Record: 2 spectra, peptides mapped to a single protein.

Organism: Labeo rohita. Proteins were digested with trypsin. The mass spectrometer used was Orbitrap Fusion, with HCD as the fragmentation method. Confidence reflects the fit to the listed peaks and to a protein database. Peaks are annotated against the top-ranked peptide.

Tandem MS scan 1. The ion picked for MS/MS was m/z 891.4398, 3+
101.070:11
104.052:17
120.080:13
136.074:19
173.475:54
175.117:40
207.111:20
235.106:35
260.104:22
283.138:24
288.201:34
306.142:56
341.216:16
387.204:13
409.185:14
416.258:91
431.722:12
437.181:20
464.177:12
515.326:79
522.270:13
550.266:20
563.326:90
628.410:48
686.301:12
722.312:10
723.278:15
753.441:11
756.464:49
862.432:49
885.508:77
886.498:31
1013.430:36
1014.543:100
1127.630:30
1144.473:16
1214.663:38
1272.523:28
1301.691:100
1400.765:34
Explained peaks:
y1: 175.12
y2: 288.20
y3: 416.26
y4: 515.33
y5: 628.41
y6: 756.46
y7: 885.51
y8: 1014.54
y9: 1127.63
y10: 1214.66
y11: 1301.69
y12: 1400.77
b2: 235.11
b3: 306.14
b4: 437.18
b5: 550.27
b7: 722.31
b9: 1013.43
b10: 1144.47
b11: 1272.52
a2: 207.11
a4: 409.19
a5: 522.27
internal-QM: 260.10
internal-QLV: 341.22
internal-AAML: 387.20
internal-N[Deamidated]GYQ: 464.18
Q immonium: 101.07
M immonium: 104.05
Y immonium: 136.07
Interpretation: YAAMLN[Deamidated]GYQMQVSSLEEQLVQLR [probable, 95%]

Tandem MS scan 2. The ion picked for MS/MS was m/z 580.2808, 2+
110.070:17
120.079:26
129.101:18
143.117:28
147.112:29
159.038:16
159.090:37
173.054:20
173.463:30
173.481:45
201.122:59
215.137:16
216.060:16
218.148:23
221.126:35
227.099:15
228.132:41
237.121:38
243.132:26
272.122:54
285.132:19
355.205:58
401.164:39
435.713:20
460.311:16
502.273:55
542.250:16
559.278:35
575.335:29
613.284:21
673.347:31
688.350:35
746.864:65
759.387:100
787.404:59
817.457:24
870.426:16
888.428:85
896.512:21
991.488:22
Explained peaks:
y1: 147.11
y2: 218.15
y3: 355.21
y4: 502.27
y5: 688.35
y6: 759.39
y7: 888.43
b1: 159.04
b2: 272.12
b3: 401.16
y1-H2O: 129.10
y2-NH3: 201.12
y7-H2O: 870.43
y7-H2O++: 435.71
internal-LE-CO: 215.14
internal-LE: 243.13
internal-FH: 285.13
internal-AWFH: 542.25
H immonium: 110.07
F immonium: 120.08
W immonium: 159.09
Interpretation: [Carbamyl]-DLEAWFHAK [probable, 85%]

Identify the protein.
Type I cytoskeletal 13-like protein (ROHU_035635, A0A498LA53).

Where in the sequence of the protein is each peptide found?
DLEAWFHAK (267-275), YAAMLNGYQMQVSSLEEQLVQLR (332-354).

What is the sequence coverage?
Out of 434 residues, 32; that is 7%.